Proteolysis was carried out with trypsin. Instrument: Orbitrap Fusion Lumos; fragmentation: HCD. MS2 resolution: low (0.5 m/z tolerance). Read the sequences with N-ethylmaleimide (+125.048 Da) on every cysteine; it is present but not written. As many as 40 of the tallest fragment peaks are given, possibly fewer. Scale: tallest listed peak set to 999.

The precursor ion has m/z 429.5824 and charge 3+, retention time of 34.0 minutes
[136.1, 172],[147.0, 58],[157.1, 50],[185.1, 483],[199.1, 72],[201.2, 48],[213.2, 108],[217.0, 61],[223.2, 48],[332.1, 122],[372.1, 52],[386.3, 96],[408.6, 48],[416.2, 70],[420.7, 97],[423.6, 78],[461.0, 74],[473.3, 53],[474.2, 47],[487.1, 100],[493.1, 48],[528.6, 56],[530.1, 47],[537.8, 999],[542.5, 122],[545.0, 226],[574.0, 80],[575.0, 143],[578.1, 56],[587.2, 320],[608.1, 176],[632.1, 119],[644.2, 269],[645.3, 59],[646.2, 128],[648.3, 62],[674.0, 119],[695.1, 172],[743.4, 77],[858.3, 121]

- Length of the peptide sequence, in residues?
  Length: 11 residues.

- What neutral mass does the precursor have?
  1285.725 Da [(m/z − 1.00728) × 3].

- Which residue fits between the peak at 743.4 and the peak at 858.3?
  With a residue mass of 115.0, aspartate (D) matches the gap of 114.9.

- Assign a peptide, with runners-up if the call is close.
  1. LVTDDVVEIRK	high

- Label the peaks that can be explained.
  {"y1": 147.0, "a2": 185.1, "b2": 213.2, "y3": 416.2, "y7-18^2+": 420.7, "precursor-18^3+": 423.6, "y8^2+": 487.1, "y9^2+": 537.8, "y4": 545.0, "y10-18^2+": 578.1, "y10^2+": 587.2, "y5": 644.2, "y5 iso1": 645.3, "y6": 743.4, "y7": 858.3}

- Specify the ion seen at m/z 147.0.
  m/z 147.0: y1, the last residue (K), charge 1+.

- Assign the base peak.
  What appears at m/z 537.8 is y9^2+, namely the last 9 residues (TDDVVEIRK), charge 2+.